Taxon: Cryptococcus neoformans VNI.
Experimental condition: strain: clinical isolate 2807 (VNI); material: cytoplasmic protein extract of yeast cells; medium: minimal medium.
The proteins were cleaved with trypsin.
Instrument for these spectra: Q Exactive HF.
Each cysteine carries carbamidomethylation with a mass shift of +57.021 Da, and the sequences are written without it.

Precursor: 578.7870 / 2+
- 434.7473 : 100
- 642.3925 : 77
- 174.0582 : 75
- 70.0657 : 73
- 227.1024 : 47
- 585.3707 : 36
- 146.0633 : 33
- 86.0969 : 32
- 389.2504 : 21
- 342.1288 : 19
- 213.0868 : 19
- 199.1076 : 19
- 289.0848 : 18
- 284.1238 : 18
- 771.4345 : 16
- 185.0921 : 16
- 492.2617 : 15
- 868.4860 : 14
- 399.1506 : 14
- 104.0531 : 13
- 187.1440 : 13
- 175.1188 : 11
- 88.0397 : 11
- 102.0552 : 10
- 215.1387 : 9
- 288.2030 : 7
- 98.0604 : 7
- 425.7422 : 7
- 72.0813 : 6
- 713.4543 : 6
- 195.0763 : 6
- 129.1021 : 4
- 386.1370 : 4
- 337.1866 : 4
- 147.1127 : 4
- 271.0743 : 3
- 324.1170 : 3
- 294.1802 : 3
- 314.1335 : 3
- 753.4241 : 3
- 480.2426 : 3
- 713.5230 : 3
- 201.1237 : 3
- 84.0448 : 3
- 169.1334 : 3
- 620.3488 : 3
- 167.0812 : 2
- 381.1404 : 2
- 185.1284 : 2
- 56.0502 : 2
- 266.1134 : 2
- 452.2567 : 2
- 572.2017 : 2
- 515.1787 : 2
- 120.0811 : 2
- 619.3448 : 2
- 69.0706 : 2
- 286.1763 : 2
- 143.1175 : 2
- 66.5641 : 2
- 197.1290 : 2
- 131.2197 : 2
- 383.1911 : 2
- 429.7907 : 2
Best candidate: (+42.01)-MDPEGPVTLR (secure)
Calculated monoisotopic mass: 1155.5594 Da
Intensity explained: 92%
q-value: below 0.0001
Protein's organism: Cryptococcus neoformans
Precursor neutral mass: 1155.559 Da
Order not fixed by the main ion series: P6-V7
Explained peaks:
* 434.75 = y8++
* 642.39 = y6
* 174.06 = b1
* 70.07 = immonium P
* 227.10 = internal PE
* 585.37 = y5
* 146.06 = a1
* 86.10 = immonium L/I
* 389.25 = y3
* 342.13 = internal DPE
* 213.09 = internal DP
* 199.11 = internal PE-CO
* 289.08 = b2
* 284.12 = internal PEG
* 771.43 = y7
* 185.09 = internal DP-CO
* 492.26 = y9++
* 868.49 = y8
* 399.15 = internal DPEG
* 104.05 = immonium M
* 187.14 = internal TL-CO
* 175.12 = y1
* 88.04 = immonium D
* 102.06 = immonium E
* 215.14 = internal TL
* 288.20 = y2
* 425.74 = y8-H2O++
* 72.08 = immonium V
* 386.14 = b3
* 271.07 = b2-H2O
* 324.12 = internal DPE-H2O
* 753.42 = y7-H2O
* 480.24 = internal PEGPV
* 201.12 = internal VT
* 84.04 = immonium E-H2O
* 169.13 = internal PV-CO
* 266.11 = internal PEG-H2O
* 572.20 = b5
* 515.18 = b4
* 197.13 = internal PV
* 383.19 = internal EGPV